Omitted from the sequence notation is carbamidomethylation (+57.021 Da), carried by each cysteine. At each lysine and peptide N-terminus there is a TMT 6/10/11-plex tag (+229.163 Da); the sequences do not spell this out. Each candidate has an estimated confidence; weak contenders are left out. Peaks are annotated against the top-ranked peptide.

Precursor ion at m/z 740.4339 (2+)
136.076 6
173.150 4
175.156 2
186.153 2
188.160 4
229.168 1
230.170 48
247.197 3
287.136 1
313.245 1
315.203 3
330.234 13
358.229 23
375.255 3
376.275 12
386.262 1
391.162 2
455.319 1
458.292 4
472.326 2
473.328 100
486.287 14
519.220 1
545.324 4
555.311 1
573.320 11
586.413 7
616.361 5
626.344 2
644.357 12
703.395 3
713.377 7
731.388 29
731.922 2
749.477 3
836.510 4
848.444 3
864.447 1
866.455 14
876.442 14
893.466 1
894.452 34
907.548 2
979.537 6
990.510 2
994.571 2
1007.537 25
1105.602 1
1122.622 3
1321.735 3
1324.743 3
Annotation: y1 = 376.275, y2 = 473.328, y3 = 586.413, y4 = 749.477, y5 = 836.510, y6 = 907.548, y7 = 994.571, b1 = 358.229, b2 = 486.287, b3 = 573.320, b4 = 644.357, b5 = 731.388, b6 = 894.452, b7 = 1007.537, y2-H2O = 455.319, y8-NH3 = 1105.602, b3-H2O = 555.311, b4-H2O = 626.344, b5-H2O = 713.377, b6-H2O = 876.442, b7-NH3 = 990.510, a1 = 330.234, a2 = 458.292, a3 = 545.324, a4 = 616.361, a5 = 703.395, a6 = 866.455, a7 = 979.537, parent-NH3++ = 731.922, int. QSA = 287.136, imm. Y = 136.076, whole tag = 230.170
Leading candidate: QQSASYIPK
Probability: 99%
PTMs: only the fixed ones
Formula: C61[13C]8H112N14[15N]2O19
Explained intensity: 90%
Protein: Serine/threonine-protein kinase LATS1 (LATS1, O95835)
Location: 1021-1029
Protein's organism: Homo sapiens

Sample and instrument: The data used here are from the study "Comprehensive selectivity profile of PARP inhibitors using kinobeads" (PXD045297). Sample from Homo sapiens. Recorded for this sample: material: lysate mix of HEK293, K-562, HepG2 cells and placenta; method: kinobeads pull-down, TMT labelled. For digestion, trypsin was used.